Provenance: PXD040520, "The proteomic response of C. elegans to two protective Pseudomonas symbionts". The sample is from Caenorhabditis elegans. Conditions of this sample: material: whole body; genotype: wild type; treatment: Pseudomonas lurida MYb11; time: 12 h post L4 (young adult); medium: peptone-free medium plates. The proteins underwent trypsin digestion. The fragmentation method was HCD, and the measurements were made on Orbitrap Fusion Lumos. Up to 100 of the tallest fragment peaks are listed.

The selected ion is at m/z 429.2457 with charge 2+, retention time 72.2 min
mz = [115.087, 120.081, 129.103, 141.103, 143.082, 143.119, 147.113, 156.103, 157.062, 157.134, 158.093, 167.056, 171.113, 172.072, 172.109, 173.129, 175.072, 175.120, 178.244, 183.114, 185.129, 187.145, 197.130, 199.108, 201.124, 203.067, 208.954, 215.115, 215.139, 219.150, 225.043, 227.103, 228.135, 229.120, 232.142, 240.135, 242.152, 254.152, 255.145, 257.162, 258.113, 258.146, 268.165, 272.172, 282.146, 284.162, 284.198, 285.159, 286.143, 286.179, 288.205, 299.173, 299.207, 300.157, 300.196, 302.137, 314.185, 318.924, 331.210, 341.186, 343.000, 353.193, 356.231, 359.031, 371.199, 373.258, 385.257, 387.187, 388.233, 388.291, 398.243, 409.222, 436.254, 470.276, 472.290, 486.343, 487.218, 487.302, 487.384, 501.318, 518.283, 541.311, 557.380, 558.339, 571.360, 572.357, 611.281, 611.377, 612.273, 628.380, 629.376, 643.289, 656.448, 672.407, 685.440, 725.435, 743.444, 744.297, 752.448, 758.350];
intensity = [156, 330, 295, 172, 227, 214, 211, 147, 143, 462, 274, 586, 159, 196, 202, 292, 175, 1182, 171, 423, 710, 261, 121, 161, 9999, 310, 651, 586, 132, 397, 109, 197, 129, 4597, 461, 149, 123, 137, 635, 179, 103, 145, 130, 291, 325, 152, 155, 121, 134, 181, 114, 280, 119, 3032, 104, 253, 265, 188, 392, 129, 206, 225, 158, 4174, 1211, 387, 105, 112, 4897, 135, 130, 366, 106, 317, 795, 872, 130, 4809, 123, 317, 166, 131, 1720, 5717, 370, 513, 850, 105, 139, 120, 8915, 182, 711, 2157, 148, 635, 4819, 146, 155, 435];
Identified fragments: 201.124 is a2 | 629.376 is y7 | 558.339 is y6 | 388.233 is y4 | 487.302 is y5 | 229.120 is b2 | 300.157 is b3 | 371.199 is b4 | 175.120 is y1 | 185.129 is int(LA) | 725.435 is y8-17 | 215.115 is y2-17 | 157.134 is int(LA-28) | 232.142 is y2 | 331.210 is y3 | 282.146 is b3-18 | 470.276 is y5-17 | 299.173 is int(AAVG) | 158.093 is y1-17 | 314.185 is y3-17 | 143.082 is int(AA) | 143.119 is int(AV-28) | 171.113 is int(AV) | 115.087 is int(AA-28) | 541.311 is y6-17 | 228.135 is int(AVG) | 242.152 is int(AAV)
What it could be:
#1 DLAAVGVGR, 99%
Mods: none | Elemental formula: C36H64N12O12 | Error: +0.2 ppm | Matched intensity: 62% | Bonds covered: 7 of 8 | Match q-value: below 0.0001 | Taxon: Caenorhabditis elegans | Residues whose order the peaks leave open: D1-L2